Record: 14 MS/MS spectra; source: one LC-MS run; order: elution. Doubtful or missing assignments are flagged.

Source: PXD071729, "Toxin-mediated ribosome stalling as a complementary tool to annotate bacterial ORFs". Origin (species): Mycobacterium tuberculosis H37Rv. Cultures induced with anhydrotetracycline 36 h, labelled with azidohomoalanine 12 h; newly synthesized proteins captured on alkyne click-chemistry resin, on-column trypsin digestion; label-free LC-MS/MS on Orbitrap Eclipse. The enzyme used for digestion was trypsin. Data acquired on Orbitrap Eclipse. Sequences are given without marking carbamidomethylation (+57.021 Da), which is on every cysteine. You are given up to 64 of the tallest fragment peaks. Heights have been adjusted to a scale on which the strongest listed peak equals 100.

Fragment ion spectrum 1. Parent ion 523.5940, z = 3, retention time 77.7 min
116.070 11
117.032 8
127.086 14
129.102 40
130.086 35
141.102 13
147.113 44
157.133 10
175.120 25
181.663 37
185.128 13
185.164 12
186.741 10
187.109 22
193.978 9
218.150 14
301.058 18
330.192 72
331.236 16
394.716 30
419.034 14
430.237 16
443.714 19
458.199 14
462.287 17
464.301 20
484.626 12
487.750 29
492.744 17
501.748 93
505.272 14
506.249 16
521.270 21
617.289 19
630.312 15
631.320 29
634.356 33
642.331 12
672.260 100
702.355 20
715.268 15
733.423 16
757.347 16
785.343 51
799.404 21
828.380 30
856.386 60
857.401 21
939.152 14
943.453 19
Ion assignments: y1 +R = 175.120; y4 +SPA = 430.237; y6 +SN = 631.320; y7 +A = 702.355; y8 +P = 799.404; y10 +SG = 943.453; b2 +LA = 185.128; a2 = 157.133
Candidate peptides: {"LASGEPASGPASNSPAR": "high"}
Chemical formula: C64H105N21O25
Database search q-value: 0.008
Observed mass: 1567.760 Da
Order taken from the database: L1-A2, S3-A7, S8-G9, S12-N13, S14-A16

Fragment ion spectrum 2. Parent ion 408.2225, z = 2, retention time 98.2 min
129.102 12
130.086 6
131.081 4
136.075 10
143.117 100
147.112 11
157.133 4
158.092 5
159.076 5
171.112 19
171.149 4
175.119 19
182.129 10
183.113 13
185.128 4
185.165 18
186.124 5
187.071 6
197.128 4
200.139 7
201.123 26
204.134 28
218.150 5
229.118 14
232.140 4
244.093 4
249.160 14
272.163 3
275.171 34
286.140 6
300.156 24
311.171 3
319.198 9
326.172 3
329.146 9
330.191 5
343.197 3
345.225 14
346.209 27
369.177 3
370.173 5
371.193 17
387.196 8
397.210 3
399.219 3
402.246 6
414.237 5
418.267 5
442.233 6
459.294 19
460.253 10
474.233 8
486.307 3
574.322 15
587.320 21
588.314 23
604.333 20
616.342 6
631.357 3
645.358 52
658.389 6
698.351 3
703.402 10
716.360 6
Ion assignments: y1 +R = 175.119; y2 +G = 232.140; y3 +L = 345.225; y4 +D = 460.253; y6 +GA = 588.314; y1-NH3 = 158.092; a2 = 200.139; parent-H2O++ = 399.219
Candidate peptides: {"QVGADLGR": "high"}
Chemical formula: C33H58N12O12
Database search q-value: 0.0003
Observed mass: 814.430 Da
Order taken from the database: Q1-V2, G3-A4
Probably co-isolated: AVADIAAGK, charge 2, m/z 408.23; its peaks: y1 = 147.112; b2 = 171.112; y2 = 204.134; y3 = 275.171; y4 = 346.209; y5 = 459.294; y6 = 574.322; y7 = 645.358

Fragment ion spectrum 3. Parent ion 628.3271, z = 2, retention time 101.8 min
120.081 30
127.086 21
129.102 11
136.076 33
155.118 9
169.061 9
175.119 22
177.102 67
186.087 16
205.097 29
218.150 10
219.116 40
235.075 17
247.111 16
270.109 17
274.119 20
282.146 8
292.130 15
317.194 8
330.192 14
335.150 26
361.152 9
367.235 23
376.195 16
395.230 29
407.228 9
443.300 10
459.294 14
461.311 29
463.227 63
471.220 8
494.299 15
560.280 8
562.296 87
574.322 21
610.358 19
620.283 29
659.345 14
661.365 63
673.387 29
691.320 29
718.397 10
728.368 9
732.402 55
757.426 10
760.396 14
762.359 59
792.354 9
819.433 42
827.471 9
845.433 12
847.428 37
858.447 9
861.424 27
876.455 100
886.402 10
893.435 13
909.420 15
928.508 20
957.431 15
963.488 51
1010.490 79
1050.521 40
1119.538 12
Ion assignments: y1 +R = 175.119; y2 +C = 335.150; y5 +GLD = 620.283; y6 +A = 691.320; y7 +A = 762.359; y8 +V = 861.424; b3 +[-17.0265]-QAV = 282.146; b4 +I = 395.230; b5 +V = 494.299; a4 = 367.235
Candidate peptides: {"[-17.0265]-QAVIVAAGLDCR": "very high"}
Chemical formula: C53H90N16O17S
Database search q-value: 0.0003
Observed mass: 1254.640 Da
Order taken from the database: Q1-V3, G8-D10

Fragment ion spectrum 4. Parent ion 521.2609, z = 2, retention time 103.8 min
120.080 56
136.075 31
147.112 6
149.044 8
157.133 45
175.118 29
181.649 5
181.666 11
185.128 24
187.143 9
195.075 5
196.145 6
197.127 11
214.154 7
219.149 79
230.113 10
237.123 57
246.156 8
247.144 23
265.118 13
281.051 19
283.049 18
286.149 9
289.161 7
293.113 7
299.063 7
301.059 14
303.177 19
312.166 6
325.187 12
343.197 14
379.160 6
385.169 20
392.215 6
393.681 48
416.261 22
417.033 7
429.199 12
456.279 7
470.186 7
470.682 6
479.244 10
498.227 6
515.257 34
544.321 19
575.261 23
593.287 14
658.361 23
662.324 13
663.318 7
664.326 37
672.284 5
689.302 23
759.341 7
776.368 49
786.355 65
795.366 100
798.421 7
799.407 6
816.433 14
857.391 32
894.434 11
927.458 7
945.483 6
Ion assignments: y1 +R = 175.118; y5 = 575.261; y6 +N = 689.302; y7 +P = 786.355; y7++ = 393.681; y8 +A = 857.391; y8++ = 429.199; b2 +AI = 185.128; y7-NH3++ = 385.169; a2 = 157.133
Candidate peptides: {"AIAPNGPMDR": "very high"}
Chemical formula: C43H72N14O14S
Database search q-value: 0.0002
Observed mass: 1040.507 Da
Order taken from the database: A1-I2, G6-D9
Probably co-isolated: FVMANSSASK, charge 2, m/z 521.26; its peaks: y1 = 147.112; b2 = 247.144; y4 = 392.215; y5 = 479.244; y6 = 593.287; y7 = 664.326; y8 = 795.366; y9 = 894.434

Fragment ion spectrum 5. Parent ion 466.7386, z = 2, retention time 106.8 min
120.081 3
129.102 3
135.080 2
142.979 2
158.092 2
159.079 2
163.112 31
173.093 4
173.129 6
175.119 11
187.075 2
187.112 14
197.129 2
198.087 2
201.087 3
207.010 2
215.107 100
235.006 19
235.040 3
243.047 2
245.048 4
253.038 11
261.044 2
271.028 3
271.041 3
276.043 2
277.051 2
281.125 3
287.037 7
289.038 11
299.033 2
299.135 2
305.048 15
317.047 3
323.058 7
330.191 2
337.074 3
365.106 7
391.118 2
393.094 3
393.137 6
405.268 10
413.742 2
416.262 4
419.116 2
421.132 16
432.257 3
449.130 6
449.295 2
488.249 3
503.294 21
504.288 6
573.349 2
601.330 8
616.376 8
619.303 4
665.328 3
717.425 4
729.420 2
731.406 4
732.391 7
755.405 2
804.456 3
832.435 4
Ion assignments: y1 +R = 175.119; y5 = 619.303; y6 +L = 732.391; b2 +AE = 201.087; y1-NH3 = 158.092; a2 = 173.093
Candidate peptides: {"AELDLTDR": "high"}
Chemical formula: C38H65N11O16
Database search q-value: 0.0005
Observed mass: 931.463 Da
Order taken from the database: A1-E2, D4-D7

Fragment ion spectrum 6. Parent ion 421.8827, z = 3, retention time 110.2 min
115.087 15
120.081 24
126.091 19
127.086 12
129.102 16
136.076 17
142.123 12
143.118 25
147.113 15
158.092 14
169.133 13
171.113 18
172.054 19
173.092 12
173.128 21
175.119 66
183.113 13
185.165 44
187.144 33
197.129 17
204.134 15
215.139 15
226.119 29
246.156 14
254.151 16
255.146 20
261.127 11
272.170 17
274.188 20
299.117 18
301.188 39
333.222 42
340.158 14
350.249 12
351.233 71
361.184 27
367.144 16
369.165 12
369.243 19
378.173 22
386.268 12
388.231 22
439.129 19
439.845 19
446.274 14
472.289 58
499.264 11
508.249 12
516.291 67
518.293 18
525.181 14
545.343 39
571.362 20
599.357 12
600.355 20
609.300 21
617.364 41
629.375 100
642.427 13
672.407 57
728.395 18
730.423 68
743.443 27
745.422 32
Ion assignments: y1 +R = 175.119; y2 +A = 246.156; y5 +YAE = 609.300; a3 = 158.092; imm. Y = 136.076
Candidate peptides: {"AGGAVAEVYAEAR": "low", "QVLTGAGEFDAR": "very low"}
The evidence is split between these peptides.
Observed mass: 1262.626 Da
Probably co-isolated: LTIQNVR, charge 2, m/z 422.26; its peaks: b2 = 215.139; y2 = 274.188; y3 = 388.231; y4 = 516.291; y5 = 629.375; y6 = 730.423

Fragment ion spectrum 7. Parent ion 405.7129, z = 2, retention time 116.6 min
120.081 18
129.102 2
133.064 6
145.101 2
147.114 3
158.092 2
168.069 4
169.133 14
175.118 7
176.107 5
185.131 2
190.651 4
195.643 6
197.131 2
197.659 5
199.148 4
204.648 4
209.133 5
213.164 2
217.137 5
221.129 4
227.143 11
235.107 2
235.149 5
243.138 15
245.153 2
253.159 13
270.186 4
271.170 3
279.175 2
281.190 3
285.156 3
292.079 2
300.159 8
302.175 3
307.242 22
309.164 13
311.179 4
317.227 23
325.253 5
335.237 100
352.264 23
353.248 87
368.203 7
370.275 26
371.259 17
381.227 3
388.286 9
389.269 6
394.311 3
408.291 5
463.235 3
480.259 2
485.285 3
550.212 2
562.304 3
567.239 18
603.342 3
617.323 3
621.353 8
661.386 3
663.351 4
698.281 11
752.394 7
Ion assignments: y1 +K = 147.114; y4 +NAM = 463.235; y5 +V = 562.304; y6 +T = 663.351; y1-H2O = 129.102; a2 = 221.129; imm. F = 120.081
Candidate peptides: {"FTVNAMK": "high"}
Chemical formula: C36H59N9O10S
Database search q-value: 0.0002
Observed mass: 809.411 Da
Order taken from the database: N4-M6

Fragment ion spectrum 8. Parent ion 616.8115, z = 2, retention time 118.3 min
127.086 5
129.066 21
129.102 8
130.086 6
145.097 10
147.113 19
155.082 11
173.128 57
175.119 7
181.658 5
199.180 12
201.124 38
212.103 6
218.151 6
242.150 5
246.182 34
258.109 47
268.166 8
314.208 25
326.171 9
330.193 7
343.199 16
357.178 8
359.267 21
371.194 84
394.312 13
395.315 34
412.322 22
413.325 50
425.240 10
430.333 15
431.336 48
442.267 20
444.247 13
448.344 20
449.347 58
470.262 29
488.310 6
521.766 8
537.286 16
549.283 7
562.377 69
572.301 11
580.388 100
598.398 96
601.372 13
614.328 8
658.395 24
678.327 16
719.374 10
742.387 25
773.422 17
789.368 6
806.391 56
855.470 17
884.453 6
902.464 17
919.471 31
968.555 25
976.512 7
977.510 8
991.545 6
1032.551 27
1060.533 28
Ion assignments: y1 +K = 147.113; y5 = 601.372; y6 +G = 658.395; y7 +D = 773.422; y8 +E = 902.464; y10 +GT = 1060.533; y1-H2O = 129.102; y1-NH3 = 130.086; y8-H2O = 884.453; y10-H2O++ = 521.766; b2-H2O = 155.082; b3-H2O = 212.103; a2 = 145.097
Candidate peptides: {"ATGTEDGPPFIK": "high"}
Chemical formula: C55H85N13O19
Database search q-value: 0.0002
Observed mass: 1231.608 Da
Order taken from the database: A1-T2, G3-T4, P8-I11
Probably co-isolated: TVLIQEM[+15.9949]INR, charge 2, m/z 616.84; its peaks: y1 = 175.119; b2 = 201.124; b3 = 314.208; y4 = 549.283; y5 = 678.327; y7 = 919.471; y8 = 1032.551

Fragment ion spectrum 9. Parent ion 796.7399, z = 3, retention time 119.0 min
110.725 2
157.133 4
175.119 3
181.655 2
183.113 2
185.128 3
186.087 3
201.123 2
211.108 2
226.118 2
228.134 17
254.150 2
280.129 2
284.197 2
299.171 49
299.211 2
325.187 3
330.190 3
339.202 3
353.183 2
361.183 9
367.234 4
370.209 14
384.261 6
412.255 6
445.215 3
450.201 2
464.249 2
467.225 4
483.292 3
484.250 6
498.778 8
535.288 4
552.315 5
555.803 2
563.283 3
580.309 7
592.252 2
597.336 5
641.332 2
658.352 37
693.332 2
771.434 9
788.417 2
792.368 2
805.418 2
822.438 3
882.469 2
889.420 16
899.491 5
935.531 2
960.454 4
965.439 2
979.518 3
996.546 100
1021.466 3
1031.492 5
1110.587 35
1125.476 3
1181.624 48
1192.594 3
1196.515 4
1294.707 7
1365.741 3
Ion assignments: y1 +R = 175.119; y5 = 592.252; y7 +TV = 792.368; y8 +P = 889.420; y8++ = 445.215; y9 +A = 960.454; y10 +A = 1031.492; b2-H2O = 211.108; b9-H2O = 882.469; a2 = 201.123
Candidate peptides: {"VESVSEGVLVTGTVAAPTVGECAR": "high"}
Chemical formula: C100H170N28O37S
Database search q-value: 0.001
Observed mass: 2387.198 Da
Order taken from the database: V1-V14, T18-V19, G20-A23

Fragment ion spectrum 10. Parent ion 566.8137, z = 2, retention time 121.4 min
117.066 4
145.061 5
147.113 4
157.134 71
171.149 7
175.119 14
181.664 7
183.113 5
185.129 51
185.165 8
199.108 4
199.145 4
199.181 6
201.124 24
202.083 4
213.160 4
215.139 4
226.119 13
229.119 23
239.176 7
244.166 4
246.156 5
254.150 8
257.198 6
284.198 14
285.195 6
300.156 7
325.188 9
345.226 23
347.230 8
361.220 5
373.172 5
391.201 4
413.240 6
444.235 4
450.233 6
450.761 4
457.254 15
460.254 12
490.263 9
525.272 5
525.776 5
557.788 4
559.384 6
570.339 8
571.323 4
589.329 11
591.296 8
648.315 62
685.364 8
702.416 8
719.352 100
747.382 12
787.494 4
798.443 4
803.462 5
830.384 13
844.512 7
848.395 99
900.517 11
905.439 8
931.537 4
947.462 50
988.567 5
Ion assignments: y1 +K = 147.113; y3 +TV = 347.230; y5 +LV = 559.384; y7 +DL = 787.494; y8 +G = 844.512; y10 +GS = 988.567; b2 +SG = 145.061; b3 +G = 202.083; a2 = 117.066
Candidate peptides: {"SGGSGDLLVTVK": "high"}
Chemical formula: C48H85N13O18
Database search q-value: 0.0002
Observed mass: 1131.613 Da
Order taken from the database: S1-G2, D6-L7, L8-V9, T10-V11
Probably co-isolated: ALVEAGMDVAR, charge 2, m/z 566.29; its peaks: y1 = 175.119; b2 = 185.129; y2 = 246.156; b3 = 284.198; y3 = 345.226; b4 = 413.240; y4 = 460.254; y5 = 591.296; y6 = 648.315; y7 = 719.352; y8 = 848.395; y9 = 947.462

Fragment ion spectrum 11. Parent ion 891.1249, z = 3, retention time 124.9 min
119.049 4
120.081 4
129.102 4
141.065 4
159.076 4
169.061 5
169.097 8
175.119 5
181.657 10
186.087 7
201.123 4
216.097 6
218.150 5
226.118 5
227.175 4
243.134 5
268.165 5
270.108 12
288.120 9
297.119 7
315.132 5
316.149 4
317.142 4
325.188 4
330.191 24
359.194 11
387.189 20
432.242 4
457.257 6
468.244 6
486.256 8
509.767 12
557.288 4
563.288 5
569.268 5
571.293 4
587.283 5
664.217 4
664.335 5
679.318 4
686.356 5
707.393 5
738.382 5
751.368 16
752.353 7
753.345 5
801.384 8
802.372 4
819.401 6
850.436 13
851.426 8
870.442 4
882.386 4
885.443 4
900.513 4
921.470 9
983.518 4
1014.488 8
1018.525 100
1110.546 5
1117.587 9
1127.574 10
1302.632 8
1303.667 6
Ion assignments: y2 +AK = 218.150; y4 +VD = 432.242; y5 +M = 563.288; y6 +T = 664.335; y7 +S = 751.368; y8 +V = 850.436; y9 +A = 921.470; y10 +P = 1018.525; y10++ = 509.767; y11 +V = 1117.587; b2 +AS = 159.076; b3 +E = 288.120; b4 +V = 387.189; b5 +V = 486.256; b11 = 1014.488; b12 +L = 1127.574; y1-H2O = 129.102; y2-NH3 = 201.123; y3-NH3 = 316.149; b2-H2O = 141.065; b3-H2O = 270.108; b5-H2O = 468.244; b12-NH3 = 1110.546; a4 = 359.194; parent-NH3+++ = 885.443; int. PA = 169.097; int. AN = 186.087; int. GSA = 216.097; int. LL = 227.175; int. LE = 243.134; int. VPA = 268.165; int. EGQ-H2O = 297.119; int. EGQ = 315.132; int. QVP = 325.188; int. PAVSTM = 587.283
Candidate peptides: {"ASEVVANGSAQLLEGQVPAVSTMVDAK": "very high"}
Chemical formula: C113H191N31O41S
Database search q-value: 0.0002
Observed mass: 2670.353 Da
Order taken from the database: A1-S2, A6-Q11, L13-Q16, V24-D25, A26-K27

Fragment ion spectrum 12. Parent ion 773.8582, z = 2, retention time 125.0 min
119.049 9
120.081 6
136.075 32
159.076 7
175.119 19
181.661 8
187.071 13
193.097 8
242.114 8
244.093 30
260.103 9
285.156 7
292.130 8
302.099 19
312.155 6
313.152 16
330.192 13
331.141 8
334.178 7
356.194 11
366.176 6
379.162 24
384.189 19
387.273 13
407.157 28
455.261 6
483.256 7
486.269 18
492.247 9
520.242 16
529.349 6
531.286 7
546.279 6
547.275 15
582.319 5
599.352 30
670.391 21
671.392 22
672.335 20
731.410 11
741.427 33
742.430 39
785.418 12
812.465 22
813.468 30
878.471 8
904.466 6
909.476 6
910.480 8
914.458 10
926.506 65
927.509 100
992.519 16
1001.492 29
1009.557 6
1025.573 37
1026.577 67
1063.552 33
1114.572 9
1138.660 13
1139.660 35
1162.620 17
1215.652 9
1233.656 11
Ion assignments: y1 +R = 175.119; y4 +PVD = 486.269; y6 +GE = 672.335; y7 +L = 785.418; y8 +E = 914.458; y9 +S = 1001.492; y10 +L = 1114.572; b2 +DA = 187.071; b3 +D = 302.099; y9-H2O++ = 492.247; a2 = 159.076
Candidate peptides: {"DADMLSELGEPVDR": "high"}
Chemical formula: C63H103N17O26S
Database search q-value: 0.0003
Observed mass: 1545.702 Da
Order taken from the database: D1-A2, G9-E10, P11-D13
Probably co-isolated: DAGYLVNAAAPDVIR, charge 2, m/z 772.91; its peaks: b3 = 244.093; y3 = 387.273; b4 = 407.157; b5 = 520.242; y5 = 599.352; y6 = 670.391; y7 = 741.427; y8 = 812.465; y9 = 926.506; y10 = 1025.573; y11 = 1138.660

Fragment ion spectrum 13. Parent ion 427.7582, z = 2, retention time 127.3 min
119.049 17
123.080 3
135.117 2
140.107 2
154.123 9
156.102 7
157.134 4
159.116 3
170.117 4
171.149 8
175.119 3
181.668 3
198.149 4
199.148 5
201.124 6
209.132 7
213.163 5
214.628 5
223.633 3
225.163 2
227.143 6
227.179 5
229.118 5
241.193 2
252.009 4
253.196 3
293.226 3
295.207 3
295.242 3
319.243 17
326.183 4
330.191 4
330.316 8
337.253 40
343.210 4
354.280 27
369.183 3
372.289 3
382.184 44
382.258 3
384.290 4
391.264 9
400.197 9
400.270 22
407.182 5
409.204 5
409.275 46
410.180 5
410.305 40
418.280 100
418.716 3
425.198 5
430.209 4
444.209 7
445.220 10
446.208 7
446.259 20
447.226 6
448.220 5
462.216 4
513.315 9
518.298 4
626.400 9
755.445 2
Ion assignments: y1 +R = 175.119; y3 +PA = 343.210; y5 +GL = 513.315; y6 +I = 626.400; y7 +E = 755.445; b2 +VE = 229.118; y3-NH3 = 326.183; a2 = 201.124
Candidate peptides: {"VEIGLPAR": "high"}
Chemical formula: C38H67N11O11
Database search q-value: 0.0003
Observed mass: 853.502 Da
Order taken from the database: G4-L5, P6-A7

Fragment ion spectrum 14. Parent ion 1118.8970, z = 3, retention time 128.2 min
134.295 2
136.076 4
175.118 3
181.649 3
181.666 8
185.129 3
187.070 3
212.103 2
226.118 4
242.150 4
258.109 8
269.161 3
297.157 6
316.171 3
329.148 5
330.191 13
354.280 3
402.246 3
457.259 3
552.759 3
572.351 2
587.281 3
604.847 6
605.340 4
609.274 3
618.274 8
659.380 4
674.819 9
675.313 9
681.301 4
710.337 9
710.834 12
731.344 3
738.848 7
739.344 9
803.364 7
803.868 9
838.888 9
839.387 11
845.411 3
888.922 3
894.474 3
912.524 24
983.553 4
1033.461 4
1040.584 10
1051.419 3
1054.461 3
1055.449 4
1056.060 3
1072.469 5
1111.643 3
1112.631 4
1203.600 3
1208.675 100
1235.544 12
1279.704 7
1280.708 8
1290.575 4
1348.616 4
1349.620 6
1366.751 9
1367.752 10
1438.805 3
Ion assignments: y1 +R = 175.118; y4 +GAV = 402.246; y6 +GI = 572.351; y10 = 912.524; y11 +A = 983.553; y12 +G = 1040.584; y13 +A = 1111.643; y14 +P = 1208.675; y14++ = 604.847; y15 +A = 1279.704; y16 +S = 1366.751; b2 +LA = 185.129; b3 +M = 316.171; b6 +PSS = 587.281; b12 = 1072.469; b13 +Y = 1235.544; b14 +L = 1348.616; b12-H2O = 1054.461; b12-NH3 = 1055.449; int. DA = 187.070; int. PAG = 226.118; int. LAG = 242.150; int. DAA = 258.109; int. APAG = 297.157; int. PSSG = 329.148; imm. Y = 136.076; y15 isotope = 1280.708; b14 isotope = 1349.620; y16 isotope = 1367.752
Candidate peptides: {"LAMPSSGNGDAAYLAGEAVAAASAPAGAPATAGIGAVR": "high"}
Chemical formula: C143H232N42O49S
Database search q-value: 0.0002
Observed mass: 3353.669 Da
Order taken from the database: L1-A2, P4-S6, G7-A12, A15-A22, P29-A32, G33-I34, G35-V37